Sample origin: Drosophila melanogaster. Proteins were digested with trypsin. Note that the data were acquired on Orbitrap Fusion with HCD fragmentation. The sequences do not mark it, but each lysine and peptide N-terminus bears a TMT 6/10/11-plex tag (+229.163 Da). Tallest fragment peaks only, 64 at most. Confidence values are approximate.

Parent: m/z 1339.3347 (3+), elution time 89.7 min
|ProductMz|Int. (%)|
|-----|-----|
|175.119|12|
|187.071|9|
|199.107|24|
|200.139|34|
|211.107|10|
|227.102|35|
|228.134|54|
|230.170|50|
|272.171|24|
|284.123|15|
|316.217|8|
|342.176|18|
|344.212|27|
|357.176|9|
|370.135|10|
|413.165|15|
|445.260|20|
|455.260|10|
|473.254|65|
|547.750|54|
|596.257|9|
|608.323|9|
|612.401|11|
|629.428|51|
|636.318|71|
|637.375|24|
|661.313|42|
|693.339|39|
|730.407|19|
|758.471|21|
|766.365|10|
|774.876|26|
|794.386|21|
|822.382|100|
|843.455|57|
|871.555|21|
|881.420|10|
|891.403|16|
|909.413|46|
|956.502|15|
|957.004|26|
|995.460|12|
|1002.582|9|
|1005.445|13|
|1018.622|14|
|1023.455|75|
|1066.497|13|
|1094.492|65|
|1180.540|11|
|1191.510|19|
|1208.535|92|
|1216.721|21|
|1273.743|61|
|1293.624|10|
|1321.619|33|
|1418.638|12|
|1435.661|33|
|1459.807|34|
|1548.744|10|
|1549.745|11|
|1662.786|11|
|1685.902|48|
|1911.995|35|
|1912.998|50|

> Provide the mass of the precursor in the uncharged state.
Take the m/z, subtract 1.00728, multiply what remains by 3, and you get 4014.982 Da.

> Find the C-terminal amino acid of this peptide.
Arginine, symbol R.

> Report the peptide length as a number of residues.
A total of 32 residues.

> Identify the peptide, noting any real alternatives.
NEYGESNANLNLNIEAEPEPEGEGPTFIEKPR
Confidence: almost certain

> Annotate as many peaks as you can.
175.119 y1, 187.071 GE internal, 199.107 PT internal, 200.139 NL-CO internal, 227.102 EP internal, 228.134 NL internal, 230.170 intact tag, 272.171 y2, 284.123 PEG internal, 316.217 a1, 342.176 NLN internal, 344.212 b1, 357.176 NIE internal, 413.165 EPEG internal, 445.260 a2, 455.260 NLNL internal, 473.254 b2, 608.323 a3, 612.401 y3-NH3, 629.428 y3, 636.318 b3, 637.375 y9^2+, 693.339 b4, 730.407 y11^2+, 758.471 y4, 794.386 a5, 822.382 b5, 843.455 y13^2+, 871.555 y5, 881.420 a6, 891.403 b6-H2O, 909.413 b6, 956.502 y15^2+, 957.004 y15^2+ iso1, 995.460 a7, 1005.445 b7-H2O, 1018.622 y6, 1023.455 b7, 1066.497 a8, 1094.492 b8, 1180.540 a9, 1191.510 b9-NH3, 1208.535 b9, 1216.721 y8, 1273.743 y9, 1293.624 a10, 1321.619 b10, 1418.638 b11-NH3, 1435.661 b11, 1459.807 y11, 1548.744 b12, 1549.745 b12 iso1, 1662.786 b13, 1685.902 y13, 1911.995 y15, 1912.998 y15 iso1